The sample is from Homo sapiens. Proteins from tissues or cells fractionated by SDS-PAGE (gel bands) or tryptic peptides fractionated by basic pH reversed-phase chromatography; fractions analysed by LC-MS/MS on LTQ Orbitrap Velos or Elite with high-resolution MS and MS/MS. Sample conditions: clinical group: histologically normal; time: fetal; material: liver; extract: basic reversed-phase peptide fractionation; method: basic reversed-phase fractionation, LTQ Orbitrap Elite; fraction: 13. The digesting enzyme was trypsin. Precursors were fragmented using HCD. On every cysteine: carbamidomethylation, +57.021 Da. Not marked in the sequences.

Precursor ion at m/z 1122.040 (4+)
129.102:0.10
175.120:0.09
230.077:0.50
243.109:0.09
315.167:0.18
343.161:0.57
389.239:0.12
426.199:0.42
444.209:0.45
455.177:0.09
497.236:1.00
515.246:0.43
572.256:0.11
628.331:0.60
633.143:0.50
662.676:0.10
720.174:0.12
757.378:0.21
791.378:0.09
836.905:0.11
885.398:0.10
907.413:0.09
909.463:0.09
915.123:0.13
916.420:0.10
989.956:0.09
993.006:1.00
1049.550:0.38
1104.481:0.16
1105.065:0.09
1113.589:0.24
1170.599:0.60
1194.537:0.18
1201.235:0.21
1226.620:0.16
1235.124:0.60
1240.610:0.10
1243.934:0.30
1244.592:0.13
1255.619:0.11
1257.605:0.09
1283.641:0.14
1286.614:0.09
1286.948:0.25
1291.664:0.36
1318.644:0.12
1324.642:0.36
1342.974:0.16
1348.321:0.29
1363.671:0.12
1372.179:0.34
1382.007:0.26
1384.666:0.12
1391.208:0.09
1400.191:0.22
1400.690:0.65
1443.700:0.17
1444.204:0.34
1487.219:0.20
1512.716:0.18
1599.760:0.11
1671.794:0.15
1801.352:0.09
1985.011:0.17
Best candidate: [Carbamyl]-DALTAIEKPTGDEQSSGCLENQLPAFLEELCHEKEILEK
Conf.: fairly confident
Modifications: carbamylation on the N-terminus; Matched intensity: 69%; Bonds covered: 18 of 38; Protein: Alpha-fetoprotein (AFP, P02771); Residues: 69-107; Precursor neutral mass: 4484.131 Da; Order not shown by the fragments: D1-A2, K8-D12, G17-C18, P24-I36, L37-K39
Interpreted peaks: [(129.102, "y1-H2O"), (230.077, "b2"), (243.109, "NQ internal"), (315.167, "a3"), (343.161, "b3"), (389.239, "y3"), (426.199, "b4-H2O"), (444.209, "b4"), (497.236, "b5-H2O"), (515.246, "b5"), (628.331, "b6"), (757.378, "b7"), (791.378, "b15-H2O++"), (993.006, "y16++"), (1049.550, "y17++"), (1105.065, "y18-NH3++"), (1113.589, "y18++"), (1170.599, "y19++"), (1194.537, "b22++"), (1226.620, "y20-NH3++"), (1235.124, "y20++"), (1255.619, "b12"), (1286.614, "y33+++"), (1286.948, "y33+++ iso1"), (1291.664, "y21++"), (1384.666, "b13"), (1400.191, "y23++"), (1400.690, "y23++ iso1"), (1443.700, "y24++"), (1444.204, "y24++ iso1"), (1487.219, "y25++"), (1512.716, "b14"), (1599.760, "b15"), (1985.011, "y16")]